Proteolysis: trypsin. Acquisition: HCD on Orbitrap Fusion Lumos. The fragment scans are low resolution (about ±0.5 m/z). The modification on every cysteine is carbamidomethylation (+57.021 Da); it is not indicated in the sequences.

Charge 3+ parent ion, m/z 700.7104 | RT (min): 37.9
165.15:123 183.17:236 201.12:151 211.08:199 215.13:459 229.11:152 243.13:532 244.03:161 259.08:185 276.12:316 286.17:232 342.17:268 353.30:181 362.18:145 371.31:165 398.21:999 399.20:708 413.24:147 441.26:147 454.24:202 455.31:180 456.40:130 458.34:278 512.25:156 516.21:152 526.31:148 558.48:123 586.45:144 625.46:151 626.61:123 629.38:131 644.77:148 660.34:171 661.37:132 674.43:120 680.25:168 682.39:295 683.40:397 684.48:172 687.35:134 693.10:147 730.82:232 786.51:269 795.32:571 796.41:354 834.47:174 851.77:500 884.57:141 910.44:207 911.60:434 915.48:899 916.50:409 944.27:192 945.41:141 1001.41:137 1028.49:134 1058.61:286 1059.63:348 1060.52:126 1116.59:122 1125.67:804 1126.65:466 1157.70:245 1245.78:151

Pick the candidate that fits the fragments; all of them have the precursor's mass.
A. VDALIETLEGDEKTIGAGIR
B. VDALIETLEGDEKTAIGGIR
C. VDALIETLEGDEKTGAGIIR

Candidate C. How many b and y ions does each candidate match? 16 for A, 16 for B and 19 for C.

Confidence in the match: 0.99
Assigned peaks: y3^2+ = 201.12 | b2 = 215.13 | b3 = 286.17 | y4-NH3 = 441.26 | y4 = 458.34 | y6 = 586.45 | y18^3+ = 629.38 | y7 = 687.35 | y15^2+ = 795.32 | y16^2+ = 851.77 | y10 = 1059.63 | y10 iso1 = 1060.52 | y11 = 1116.59 | y12 = 1245.78